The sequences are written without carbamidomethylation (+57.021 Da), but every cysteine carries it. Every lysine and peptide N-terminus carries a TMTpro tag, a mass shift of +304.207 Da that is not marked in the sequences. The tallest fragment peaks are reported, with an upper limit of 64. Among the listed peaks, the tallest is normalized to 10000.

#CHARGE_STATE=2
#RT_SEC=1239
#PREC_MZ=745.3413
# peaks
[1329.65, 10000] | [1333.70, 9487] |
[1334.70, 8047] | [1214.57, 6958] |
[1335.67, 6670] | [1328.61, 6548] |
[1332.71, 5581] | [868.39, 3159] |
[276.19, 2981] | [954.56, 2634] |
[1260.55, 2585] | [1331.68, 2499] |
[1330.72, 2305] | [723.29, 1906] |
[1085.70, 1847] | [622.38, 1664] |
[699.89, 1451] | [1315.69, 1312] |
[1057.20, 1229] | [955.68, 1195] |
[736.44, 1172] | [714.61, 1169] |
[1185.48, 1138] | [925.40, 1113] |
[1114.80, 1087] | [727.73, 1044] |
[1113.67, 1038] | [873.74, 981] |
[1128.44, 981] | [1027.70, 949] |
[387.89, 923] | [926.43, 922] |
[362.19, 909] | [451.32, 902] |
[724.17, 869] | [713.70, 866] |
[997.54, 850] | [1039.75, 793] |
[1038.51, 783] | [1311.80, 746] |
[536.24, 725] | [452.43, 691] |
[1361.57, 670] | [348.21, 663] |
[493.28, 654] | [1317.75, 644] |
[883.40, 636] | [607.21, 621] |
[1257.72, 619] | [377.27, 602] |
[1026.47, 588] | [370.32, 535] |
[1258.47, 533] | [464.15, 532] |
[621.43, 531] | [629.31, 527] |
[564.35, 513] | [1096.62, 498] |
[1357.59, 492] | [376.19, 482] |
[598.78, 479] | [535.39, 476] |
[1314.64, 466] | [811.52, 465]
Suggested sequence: GMETCAMETR
Confidence: 99%
Elemental formula: C52[13C]7H101N15[15N]2O21S3; Theoretical neutral mass: 1488.6696 Da; Mass error: -1.0 ppm; Bond coverage: 9 of 9; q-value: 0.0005; Protein: Cleavage stimulation factor subunit 2 tau variant (CSTF2T, Q9H0L4); Protein's organism: Homo sapiens; Measured neutral mass: 1488.668 Da
Peak assignments:
276.19: y2
362.19: b1
493.28: b2
536.24: y4
607.21: y5
622.38: b3
723.29: b4
724.17: b4 iso1
736.44: prec-H2O²⁺
868.39: y7
883.40: b5
954.56: b6
955.68: b6 iso1
997.54: y8
1085.70: b7
1128.44: y9
1214.57: b8
1315.69: b9

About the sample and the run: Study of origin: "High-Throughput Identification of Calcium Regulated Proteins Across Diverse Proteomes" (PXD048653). The analysed material came from Homo sapiens. Experimental condition: strain: HEK293T; material: cell lysate, soluble fraction after heating; treatment: thermal gradient 42-62 °C (PISA); fraction: 3. Peptides were generated by digestion with trypsin. Precursors were fragmented using CID; instrument: Orbitrap Eclipse. Fragment m/z values are accurate only to about 0.5.